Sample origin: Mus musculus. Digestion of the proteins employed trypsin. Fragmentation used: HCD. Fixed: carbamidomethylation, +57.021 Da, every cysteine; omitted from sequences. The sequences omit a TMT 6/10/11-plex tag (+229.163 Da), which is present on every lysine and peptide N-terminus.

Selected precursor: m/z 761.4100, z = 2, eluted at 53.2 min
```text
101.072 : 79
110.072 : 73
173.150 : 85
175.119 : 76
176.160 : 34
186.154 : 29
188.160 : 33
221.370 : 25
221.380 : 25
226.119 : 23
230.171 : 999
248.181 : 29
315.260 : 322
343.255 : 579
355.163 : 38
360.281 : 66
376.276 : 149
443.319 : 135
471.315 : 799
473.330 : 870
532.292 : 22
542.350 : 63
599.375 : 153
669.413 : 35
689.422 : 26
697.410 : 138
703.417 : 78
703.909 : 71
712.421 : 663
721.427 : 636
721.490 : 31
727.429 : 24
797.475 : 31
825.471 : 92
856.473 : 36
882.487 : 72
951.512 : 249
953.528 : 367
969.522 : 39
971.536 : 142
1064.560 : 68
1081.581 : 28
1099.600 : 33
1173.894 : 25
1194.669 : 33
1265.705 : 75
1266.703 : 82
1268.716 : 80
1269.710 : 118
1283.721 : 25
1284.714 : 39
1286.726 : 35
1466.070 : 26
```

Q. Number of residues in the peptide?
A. 9 residues in total.

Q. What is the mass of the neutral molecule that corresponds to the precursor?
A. 1520.805 Da, from (m/z − 1.00728) × 2.

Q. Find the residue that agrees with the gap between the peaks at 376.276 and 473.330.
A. Delta = 97.054; match: proline (P) (residue mass 97.053).

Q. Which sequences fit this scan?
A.
1) LQPEQGS[+79.9663]PK, probability 0.99

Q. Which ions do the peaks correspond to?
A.
376.276 y1
473.330 y2
343.255 b1
471.315 b2
697.410 b4
825.471 b5
882.487 b6
542.350 y3-H3PO4
599.375 y4-H3PO4
727.429 y5-H3PO4
856.473 y6-H3PO4
953.528 y7-H3PO4
1081.581 y8-H3PO4
951.512 b7-H3PO4
315.260 a1
443.319 a2
669.413 a4
797.475 a5
712.421 prec-H3PO4^2
226.119 int(QP)
355.163 int(QPE)
101.072 Q immonium
230.171 intact tag

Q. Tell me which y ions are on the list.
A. y1 and y2.

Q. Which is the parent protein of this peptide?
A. Apoptotic chromatin condensation inducer in the nucleus (Acin1, Q9JIX8), residues 723 to 731.

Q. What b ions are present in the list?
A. b1, b2, b4, b5 and b6.